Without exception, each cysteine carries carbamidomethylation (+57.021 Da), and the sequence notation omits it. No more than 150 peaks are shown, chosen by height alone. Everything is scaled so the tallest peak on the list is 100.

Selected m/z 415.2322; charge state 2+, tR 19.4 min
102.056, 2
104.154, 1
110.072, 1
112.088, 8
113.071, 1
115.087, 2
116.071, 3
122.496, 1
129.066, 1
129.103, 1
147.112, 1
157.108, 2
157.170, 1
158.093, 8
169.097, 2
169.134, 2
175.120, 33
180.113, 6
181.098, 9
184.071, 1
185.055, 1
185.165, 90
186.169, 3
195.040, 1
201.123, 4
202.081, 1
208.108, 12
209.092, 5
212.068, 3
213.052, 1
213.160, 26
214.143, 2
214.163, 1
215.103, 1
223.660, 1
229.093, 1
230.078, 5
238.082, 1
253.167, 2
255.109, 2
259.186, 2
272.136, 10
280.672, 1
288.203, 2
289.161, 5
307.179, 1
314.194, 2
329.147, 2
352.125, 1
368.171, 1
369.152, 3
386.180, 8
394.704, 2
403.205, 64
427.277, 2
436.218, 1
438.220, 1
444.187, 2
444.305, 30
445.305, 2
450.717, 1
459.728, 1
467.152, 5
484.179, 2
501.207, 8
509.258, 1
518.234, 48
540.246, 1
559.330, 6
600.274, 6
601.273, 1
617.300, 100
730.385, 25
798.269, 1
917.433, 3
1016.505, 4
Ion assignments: 112.088: R-NH3 immonium, 157.108: y1-H2O, 158.093: y1-NH3, 175.120: y1, 185.165: a2, 186.169: a2 13C, 202.081: internal DN-CO, 213.160: b2, 214.163: b2 13C, 215.103: internal VD, 229.093: internal NN, 230.078: internal DN, 272.136: y2-NH3, 289.161: y2, 329.147: internal VDN, 386.180: y3-NH3, 403.205: y3, 501.207: y4-NH3, 518.234: y4, 600.274: y5-NH3, 601.273: y5-NH3 13C, 617.300: y5, 730.385: y6
Ranked matches:
1. VLVDNNR (prob. 99%)
Mods: none; Molecular formula: C34H60N12O12; Calculated mass: 828.4454 Da; Share of listed intensity explained: 76%; Bond coverage: 6 of 6; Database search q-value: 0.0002; Order not shown by the fragments: none

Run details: Sample conditions: material: cell pellet. Digested with trypsin. Measurements were performed with Q Exactive as the instrument.